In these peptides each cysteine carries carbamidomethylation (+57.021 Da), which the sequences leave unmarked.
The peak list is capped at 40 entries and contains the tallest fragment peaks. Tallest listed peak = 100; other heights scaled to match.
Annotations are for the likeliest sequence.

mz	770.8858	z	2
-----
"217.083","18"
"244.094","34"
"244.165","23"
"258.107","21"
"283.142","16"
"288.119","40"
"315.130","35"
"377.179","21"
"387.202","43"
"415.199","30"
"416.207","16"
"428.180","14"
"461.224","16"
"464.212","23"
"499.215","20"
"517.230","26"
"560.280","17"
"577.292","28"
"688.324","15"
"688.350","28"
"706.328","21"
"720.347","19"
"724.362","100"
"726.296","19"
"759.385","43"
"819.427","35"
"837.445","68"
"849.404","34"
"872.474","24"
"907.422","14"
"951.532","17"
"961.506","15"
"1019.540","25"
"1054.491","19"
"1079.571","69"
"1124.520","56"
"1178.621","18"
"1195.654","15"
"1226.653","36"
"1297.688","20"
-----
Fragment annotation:
- 244.09: b2
- 315.13: b3
- 377.18: y3
- 464.21: y4
- 577.29: y5
- 724.36: y6
- 819.43: y7-H2O
- 837.45: y7
- 1079.57: y9
- 1226.65: y10
- 1297.69: y11
Interpretation: NEAFELIFISSDR (confident, 99%)
Modified residues: none | Molecular formula: C69H105N17O23 | Monoisotopic mass: 1539.7569 Da | Matched intensity: 41% | Cleavages seen: 8 of 12

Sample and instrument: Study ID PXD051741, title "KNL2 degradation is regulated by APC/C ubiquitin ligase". Derived from Arabidopsis thaliana. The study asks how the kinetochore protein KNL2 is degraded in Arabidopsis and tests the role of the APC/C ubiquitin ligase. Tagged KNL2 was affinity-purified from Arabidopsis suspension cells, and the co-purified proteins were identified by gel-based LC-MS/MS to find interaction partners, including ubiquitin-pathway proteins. Sample conditions: extract: IgG bead affinity purification, in-gel tryptic digest. Proteolysis was carried out with trypsin. Measured on maXis.